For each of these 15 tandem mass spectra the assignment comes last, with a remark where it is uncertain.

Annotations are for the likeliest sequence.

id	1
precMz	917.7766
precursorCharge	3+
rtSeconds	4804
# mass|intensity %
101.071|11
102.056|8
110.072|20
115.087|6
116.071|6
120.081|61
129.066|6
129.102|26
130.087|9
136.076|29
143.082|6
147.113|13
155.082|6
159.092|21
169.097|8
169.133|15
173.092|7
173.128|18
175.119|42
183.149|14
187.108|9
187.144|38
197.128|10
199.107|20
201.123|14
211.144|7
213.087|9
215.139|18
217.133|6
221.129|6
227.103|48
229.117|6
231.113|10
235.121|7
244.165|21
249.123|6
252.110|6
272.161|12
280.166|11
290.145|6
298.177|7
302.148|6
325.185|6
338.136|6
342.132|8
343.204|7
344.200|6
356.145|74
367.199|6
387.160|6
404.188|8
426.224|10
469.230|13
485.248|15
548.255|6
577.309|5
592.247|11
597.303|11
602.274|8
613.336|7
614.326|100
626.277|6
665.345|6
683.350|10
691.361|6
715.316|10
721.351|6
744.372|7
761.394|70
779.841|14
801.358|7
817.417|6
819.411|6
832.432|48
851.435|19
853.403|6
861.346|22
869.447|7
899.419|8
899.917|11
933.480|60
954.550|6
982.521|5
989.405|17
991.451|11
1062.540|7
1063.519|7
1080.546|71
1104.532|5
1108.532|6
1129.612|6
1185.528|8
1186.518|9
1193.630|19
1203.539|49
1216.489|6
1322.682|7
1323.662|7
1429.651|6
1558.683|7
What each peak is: nothing assigned
Interpretation: no peptide assigned
Neutral mass: 2750.308 Da

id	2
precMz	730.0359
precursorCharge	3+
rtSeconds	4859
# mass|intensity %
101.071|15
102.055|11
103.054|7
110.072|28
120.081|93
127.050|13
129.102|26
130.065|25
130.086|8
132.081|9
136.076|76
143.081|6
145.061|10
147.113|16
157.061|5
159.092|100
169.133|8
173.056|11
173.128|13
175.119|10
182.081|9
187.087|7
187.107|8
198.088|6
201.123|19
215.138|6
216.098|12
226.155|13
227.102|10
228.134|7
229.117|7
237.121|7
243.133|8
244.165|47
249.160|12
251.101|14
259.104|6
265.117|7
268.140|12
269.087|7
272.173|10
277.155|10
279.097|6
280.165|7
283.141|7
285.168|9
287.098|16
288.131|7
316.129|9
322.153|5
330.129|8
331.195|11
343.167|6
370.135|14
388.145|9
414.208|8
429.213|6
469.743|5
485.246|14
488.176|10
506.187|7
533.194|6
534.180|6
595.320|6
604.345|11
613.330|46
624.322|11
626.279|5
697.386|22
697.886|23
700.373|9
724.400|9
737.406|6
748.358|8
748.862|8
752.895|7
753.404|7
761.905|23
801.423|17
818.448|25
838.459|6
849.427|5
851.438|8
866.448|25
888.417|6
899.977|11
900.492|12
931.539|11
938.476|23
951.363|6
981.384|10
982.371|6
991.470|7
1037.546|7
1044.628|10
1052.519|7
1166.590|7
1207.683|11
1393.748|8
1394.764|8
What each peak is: nothing assigned
Interpretation: no peptide assigned
Neutral mass: 2187.086 Da

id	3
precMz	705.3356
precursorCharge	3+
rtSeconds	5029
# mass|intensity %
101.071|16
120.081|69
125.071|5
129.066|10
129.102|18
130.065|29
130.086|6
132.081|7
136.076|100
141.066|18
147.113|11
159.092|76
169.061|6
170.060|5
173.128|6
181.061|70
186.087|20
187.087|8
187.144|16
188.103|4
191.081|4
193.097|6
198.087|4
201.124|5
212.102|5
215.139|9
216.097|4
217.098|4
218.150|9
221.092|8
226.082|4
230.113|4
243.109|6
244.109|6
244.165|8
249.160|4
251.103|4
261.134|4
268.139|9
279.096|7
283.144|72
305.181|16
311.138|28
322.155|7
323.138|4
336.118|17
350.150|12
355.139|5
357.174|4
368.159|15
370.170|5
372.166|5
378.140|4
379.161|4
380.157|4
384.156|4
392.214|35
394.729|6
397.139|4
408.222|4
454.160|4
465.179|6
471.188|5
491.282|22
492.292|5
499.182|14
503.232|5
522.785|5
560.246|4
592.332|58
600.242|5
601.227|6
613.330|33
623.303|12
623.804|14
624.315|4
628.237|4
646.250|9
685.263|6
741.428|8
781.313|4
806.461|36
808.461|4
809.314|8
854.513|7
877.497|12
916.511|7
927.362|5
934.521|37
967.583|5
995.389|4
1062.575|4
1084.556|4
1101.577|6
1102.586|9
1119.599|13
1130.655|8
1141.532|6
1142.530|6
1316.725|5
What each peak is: nothing assigned
Interpretation: no peptide assigned
Neutral mass: 2112.985 Da

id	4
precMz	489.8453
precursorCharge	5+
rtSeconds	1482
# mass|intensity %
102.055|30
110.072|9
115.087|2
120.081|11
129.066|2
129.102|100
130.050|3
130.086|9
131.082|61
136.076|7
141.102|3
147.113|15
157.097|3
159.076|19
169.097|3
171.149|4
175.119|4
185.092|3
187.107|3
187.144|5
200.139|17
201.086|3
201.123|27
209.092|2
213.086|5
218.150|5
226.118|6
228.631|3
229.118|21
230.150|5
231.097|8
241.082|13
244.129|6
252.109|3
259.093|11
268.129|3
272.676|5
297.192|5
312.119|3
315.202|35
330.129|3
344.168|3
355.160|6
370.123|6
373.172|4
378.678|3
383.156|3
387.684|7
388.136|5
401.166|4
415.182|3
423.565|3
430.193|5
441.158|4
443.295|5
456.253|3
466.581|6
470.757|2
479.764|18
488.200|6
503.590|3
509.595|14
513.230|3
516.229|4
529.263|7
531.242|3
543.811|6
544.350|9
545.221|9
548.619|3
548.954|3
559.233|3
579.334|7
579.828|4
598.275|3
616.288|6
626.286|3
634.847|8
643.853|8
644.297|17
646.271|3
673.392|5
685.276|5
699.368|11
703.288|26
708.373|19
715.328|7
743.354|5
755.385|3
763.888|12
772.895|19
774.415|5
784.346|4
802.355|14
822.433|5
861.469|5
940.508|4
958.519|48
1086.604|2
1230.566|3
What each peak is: nothing assigned
Interpretation: no reliable match
Neutral mass: 2444.190 Da

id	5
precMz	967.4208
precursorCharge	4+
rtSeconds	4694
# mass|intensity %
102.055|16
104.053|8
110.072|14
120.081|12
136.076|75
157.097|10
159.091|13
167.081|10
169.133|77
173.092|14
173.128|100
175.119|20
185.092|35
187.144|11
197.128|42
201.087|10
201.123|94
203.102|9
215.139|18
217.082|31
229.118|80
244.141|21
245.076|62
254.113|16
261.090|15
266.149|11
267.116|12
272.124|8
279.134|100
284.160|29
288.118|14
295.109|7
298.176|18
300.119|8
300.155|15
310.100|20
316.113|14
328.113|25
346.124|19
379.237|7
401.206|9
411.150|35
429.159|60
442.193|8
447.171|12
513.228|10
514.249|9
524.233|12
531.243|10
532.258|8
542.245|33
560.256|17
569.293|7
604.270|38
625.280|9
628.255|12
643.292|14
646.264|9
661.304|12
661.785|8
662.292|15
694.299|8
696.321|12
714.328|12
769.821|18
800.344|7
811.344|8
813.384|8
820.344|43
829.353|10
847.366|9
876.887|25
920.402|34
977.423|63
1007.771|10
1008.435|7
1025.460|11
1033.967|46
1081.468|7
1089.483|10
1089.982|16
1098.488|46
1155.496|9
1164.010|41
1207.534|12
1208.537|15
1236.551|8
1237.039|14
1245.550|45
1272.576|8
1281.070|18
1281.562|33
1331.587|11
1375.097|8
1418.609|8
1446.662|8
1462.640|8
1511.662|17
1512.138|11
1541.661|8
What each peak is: nothing assigned
Interpretation: none found
Neutral mass: 3865.654 Da

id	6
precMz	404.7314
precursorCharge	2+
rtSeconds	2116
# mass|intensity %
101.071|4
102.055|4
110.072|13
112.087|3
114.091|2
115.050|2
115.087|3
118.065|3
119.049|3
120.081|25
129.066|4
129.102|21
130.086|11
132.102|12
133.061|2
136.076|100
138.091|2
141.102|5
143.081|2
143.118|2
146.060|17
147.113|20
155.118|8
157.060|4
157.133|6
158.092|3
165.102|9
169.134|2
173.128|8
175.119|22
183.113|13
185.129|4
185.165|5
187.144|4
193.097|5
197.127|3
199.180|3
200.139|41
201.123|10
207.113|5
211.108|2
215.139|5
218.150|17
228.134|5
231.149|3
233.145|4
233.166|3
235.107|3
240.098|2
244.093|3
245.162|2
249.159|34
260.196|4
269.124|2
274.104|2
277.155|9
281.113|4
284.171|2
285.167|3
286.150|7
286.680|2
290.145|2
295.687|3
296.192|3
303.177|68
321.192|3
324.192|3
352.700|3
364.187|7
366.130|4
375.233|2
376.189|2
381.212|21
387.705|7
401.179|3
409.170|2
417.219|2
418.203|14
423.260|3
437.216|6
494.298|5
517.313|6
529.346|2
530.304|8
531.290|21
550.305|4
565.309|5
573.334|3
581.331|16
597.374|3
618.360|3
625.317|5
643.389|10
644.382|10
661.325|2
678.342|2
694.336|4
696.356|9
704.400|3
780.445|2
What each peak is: {"imm. Y": 136.076, "a2": 200.139, "y3": 381.212, "y1-H2O": 129.102, "y1": 147.113, "y2": 218.150, "y5": 581.331, "y1-NH3": 130.086, "y2-NH3": 201.123, "y3-NH3": 364.187, "b2": 228.134, "y4": 494.298, "b2-NH3": 211.108}
Interpretation: NLSIYAK, high
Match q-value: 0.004
Neutral mass: 807.448 Da

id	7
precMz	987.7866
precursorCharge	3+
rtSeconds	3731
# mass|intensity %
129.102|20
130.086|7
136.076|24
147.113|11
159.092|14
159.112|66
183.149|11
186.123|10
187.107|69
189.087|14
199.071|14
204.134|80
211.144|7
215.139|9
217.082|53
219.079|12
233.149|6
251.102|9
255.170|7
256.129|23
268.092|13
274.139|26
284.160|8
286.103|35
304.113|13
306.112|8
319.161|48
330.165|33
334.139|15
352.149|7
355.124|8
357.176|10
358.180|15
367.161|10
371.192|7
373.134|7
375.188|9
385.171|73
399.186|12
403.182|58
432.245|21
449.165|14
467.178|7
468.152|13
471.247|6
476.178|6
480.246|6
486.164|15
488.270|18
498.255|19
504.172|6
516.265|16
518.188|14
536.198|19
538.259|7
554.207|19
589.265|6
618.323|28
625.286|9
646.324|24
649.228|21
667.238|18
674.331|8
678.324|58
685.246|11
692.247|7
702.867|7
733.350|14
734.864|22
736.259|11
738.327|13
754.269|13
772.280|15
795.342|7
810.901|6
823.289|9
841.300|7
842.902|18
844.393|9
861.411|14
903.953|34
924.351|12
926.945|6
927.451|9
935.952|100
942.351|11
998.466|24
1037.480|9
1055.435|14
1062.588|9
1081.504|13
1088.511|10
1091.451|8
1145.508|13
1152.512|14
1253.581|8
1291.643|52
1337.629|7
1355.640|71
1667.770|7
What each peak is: nothing assigned
Interpretation: unknown
Neutral mass: 2960.338 Da

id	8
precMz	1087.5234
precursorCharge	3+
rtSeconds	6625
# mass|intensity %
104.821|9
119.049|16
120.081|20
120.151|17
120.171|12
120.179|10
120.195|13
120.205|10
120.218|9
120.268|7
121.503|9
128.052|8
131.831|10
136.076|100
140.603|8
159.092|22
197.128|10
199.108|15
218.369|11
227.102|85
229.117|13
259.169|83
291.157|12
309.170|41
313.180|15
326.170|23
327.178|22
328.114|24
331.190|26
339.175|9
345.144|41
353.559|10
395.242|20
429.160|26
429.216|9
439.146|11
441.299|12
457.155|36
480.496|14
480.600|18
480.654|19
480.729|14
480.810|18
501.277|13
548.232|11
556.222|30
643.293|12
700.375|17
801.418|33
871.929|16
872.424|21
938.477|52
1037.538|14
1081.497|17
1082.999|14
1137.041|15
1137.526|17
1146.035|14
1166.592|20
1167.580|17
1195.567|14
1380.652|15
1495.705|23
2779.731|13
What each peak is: nothing assigned
Interpretation: not identified
Neutral mass: 3259.548 Da

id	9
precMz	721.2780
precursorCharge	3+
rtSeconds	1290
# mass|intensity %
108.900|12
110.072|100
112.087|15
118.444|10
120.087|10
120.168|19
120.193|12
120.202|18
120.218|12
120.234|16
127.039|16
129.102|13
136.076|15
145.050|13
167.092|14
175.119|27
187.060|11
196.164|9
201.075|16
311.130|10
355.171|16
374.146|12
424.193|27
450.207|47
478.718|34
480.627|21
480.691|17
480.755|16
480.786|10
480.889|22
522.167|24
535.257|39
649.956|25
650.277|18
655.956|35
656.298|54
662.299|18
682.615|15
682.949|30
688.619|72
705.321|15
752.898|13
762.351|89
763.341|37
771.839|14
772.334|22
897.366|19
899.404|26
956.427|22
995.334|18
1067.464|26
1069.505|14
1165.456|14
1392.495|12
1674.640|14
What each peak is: nothing assigned
Interpretation: unidentified
Neutral mass: 2160.812 Da

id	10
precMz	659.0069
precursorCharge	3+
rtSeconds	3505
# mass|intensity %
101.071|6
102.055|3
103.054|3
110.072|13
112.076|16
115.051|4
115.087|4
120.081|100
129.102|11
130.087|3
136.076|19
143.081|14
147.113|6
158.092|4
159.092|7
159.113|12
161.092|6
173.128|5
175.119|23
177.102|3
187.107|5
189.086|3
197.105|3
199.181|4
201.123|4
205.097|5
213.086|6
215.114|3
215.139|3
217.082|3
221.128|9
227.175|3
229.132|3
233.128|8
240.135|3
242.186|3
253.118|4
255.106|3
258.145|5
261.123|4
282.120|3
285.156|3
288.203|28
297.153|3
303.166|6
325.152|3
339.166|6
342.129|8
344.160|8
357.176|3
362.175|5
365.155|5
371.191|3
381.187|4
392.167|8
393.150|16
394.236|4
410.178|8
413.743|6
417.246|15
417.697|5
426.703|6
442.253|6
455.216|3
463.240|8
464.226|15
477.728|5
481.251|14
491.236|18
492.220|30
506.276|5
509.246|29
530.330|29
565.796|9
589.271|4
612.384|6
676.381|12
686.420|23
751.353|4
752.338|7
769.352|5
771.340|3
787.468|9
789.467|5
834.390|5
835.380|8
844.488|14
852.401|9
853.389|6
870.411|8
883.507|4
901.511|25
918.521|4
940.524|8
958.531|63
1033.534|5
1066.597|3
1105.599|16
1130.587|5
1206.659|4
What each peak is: nothing assigned
Interpretation: no peptide assigned
Neutral mass: 1973.999 Da

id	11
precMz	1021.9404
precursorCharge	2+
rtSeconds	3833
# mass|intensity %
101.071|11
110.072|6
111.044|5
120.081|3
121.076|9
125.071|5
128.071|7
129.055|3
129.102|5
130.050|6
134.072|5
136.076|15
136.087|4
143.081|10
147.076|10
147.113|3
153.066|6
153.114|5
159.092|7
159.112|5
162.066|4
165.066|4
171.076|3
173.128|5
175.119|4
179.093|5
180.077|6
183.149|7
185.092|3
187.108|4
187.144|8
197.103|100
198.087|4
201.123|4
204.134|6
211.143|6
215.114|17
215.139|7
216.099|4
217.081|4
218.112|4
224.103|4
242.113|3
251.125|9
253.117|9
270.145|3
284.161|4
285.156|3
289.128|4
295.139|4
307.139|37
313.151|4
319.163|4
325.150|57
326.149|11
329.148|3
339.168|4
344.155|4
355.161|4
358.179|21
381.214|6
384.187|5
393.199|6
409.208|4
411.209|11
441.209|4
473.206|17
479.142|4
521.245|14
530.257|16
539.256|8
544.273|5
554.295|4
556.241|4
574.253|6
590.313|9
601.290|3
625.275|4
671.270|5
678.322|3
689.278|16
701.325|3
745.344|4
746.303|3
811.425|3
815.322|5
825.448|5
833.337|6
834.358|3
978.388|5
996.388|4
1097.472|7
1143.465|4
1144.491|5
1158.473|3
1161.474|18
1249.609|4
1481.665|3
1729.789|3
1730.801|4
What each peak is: nothing assigned
Interpretation: not identified
Neutral mass: 2041.866 Da

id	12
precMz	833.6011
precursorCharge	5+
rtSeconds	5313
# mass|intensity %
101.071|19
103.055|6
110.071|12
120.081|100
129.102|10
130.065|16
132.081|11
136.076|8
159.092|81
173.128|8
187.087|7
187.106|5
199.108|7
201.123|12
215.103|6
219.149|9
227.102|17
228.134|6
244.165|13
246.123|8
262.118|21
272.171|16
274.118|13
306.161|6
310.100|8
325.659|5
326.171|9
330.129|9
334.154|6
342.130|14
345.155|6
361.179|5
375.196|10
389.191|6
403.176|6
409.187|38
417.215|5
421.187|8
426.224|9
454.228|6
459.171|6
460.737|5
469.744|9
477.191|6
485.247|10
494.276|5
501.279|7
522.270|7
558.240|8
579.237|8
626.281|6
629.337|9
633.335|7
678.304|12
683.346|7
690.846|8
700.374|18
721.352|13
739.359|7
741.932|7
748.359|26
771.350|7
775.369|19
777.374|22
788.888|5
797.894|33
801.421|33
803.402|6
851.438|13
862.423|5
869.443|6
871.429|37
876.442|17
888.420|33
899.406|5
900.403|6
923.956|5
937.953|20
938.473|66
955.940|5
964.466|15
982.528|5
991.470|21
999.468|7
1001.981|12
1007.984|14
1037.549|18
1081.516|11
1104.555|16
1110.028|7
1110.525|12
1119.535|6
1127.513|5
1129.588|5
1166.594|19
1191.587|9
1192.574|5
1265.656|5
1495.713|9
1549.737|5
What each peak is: nothing assigned
Interpretation: none found
Neutral mass: 4162.969 Da

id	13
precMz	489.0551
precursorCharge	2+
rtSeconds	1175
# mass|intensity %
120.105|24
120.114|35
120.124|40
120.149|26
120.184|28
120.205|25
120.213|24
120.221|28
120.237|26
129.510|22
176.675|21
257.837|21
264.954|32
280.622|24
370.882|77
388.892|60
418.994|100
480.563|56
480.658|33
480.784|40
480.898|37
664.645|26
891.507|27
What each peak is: nothing assigned
Interpretation: unidentified
Neutral mass: 976.096 Da

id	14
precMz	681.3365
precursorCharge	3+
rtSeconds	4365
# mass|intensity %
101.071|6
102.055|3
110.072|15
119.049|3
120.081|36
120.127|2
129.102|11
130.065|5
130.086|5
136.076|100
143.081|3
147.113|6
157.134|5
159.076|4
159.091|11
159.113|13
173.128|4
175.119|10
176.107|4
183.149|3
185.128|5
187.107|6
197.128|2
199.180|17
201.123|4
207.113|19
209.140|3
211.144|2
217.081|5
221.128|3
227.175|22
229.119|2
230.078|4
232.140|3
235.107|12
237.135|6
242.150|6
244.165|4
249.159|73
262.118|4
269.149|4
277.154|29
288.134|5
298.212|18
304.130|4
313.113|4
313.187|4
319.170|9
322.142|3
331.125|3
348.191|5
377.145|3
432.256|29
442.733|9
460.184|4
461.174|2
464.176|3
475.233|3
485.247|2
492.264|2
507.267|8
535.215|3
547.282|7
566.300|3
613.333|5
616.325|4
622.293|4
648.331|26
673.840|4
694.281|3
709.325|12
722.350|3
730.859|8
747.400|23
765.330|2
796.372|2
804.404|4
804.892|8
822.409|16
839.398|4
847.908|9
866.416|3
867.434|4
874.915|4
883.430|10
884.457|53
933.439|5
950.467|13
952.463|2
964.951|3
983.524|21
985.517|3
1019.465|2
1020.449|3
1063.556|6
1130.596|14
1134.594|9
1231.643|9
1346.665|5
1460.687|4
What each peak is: nothing assigned
Interpretation: no confident match
Neutral mass: 2040.988 Da

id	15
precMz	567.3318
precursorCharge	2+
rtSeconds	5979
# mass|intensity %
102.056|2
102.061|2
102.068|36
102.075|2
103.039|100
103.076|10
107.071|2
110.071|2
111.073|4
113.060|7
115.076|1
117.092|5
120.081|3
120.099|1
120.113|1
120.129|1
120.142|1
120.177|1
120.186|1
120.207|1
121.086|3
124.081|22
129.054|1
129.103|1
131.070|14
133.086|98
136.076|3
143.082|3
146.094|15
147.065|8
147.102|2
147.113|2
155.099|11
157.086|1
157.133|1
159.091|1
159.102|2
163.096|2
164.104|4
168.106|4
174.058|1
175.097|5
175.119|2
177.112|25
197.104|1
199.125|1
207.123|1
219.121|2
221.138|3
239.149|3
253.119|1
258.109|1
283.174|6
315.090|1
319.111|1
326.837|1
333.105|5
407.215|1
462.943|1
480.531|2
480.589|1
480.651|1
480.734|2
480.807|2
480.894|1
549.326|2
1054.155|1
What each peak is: nothing assigned
Interpretation: no reliable match
Neutral mass: 1132.649 Da

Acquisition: Sample source (organism): Drosophila melanogaster. The proteins had been digested by trypsin. Acquired on Q Exactive with HCD.